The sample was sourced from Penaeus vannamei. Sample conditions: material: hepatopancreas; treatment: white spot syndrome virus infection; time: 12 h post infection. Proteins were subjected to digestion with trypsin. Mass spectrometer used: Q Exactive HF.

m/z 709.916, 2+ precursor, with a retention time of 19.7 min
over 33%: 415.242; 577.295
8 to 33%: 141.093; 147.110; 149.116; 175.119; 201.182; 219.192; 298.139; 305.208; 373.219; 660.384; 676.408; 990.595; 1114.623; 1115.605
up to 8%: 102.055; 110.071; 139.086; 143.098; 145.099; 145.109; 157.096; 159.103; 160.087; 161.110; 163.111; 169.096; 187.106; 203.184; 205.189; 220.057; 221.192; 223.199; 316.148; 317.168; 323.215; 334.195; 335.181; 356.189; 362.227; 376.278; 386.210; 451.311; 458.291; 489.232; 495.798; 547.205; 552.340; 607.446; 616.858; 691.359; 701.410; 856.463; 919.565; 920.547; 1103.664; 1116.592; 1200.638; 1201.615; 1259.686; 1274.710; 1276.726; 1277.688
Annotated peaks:
y1 175.119
y3 373.219
y6 990.595
y9^2 660.384
cleaved tag 305.208
b3-H2O 298.139
y5 919.565
p-NH3^2 701.410
y7^2 552.340
b2-H2O 169.096
b3 316.148
y8^2 616.858
y6^2 495.798
y7 1103.664
y3-NH3 356.189
b2 187.106
imm(E) 102.055
Interpretation: VSELANK[iTRAQ8plex]PTR (very strong, 99%)
Elemental formula: C54[13C]7H107N18[15N]O19 | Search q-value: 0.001 | Neutral mass: 1417.817 Da